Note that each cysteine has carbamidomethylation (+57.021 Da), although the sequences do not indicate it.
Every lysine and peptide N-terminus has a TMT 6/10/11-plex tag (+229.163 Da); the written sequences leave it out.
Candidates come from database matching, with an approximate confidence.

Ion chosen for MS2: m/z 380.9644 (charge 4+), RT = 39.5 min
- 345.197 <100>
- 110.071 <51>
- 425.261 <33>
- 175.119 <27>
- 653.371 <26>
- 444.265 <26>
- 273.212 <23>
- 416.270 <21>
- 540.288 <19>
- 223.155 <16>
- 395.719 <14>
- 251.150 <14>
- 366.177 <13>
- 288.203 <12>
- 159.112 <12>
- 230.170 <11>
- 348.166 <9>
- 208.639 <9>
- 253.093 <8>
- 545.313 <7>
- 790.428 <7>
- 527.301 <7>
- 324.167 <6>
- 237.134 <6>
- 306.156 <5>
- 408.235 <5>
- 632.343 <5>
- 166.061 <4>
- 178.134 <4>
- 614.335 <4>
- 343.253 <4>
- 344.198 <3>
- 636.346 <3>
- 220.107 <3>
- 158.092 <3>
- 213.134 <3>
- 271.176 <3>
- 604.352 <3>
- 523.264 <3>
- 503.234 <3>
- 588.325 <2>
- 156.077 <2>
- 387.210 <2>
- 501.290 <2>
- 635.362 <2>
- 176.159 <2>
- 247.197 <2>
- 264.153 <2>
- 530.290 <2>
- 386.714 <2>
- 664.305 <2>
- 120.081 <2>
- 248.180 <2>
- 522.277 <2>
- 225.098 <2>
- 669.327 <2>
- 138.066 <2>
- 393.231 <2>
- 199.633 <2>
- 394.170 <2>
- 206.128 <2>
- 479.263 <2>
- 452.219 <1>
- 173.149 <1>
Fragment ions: 110.07 [imm H] | 158.09 [y1-NH3] | 175.12 [y1] | 213.13 [y3++] | 223.16 [internal-HL-CO] | 225.10 [internal-DH-CO] | 230.17 [intact tag] | 237.13 [internal-VH] | 251.15 [internal-HL] | 253.09 [internal-DH] | 271.18 [y2-NH3] | 288.20 [y2] | 306.16 [internal-SVH-H2O] | 324.17 [internal-SVH] | 345.20 [b1] | 366.18 [internal-HLD] | 386.71 [y6-H2O++] | 387.21 [y6-NH3++] | 395.72 [y6++] | 408.24 [y3-NH3] | 416.27 [a2] | 425.26 [y3] | 444.27 [b2] | 479.26 [internal-LDHL] | 503.23 [internal-HLDH] | 522.28 [y4-H2O] | 523.26 [y4-NH3] | 527.30 [b3-H2O] | 530.29 [y9-H2O++] | 540.29 [y4] | 545.31 [b3] | 604.35 [a4] | 614.34 [b4-H2O] | 632.34 [b4] | 635.36 [y5-H2O] | 636.35 [y5-NH3] | 653.37 [y5] | 790.43 [y6]
Peptide candidates:
  DVTSVHLDHLR | 99%
Elemental formula: C63[13C]4H110N19[15N]O20
Precursor mass error: -1.6 ppm
Share of listed intensity explained: 82%
Bonds covered: 10 of 10

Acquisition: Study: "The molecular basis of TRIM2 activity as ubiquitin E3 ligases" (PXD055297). The study's record names Homo sapiens and Mus musculus. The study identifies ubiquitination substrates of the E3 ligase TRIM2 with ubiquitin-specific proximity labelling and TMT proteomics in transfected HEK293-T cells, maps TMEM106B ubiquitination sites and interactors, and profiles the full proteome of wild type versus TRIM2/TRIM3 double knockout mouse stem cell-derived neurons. Sample conditions: method: TMT isobaric labelling, high pH reversed-phase fractionation, nanoLC-MS/MS DDA; fraction: fraction 10. The proteins underwent trypsin digestion. These are HCD spectra.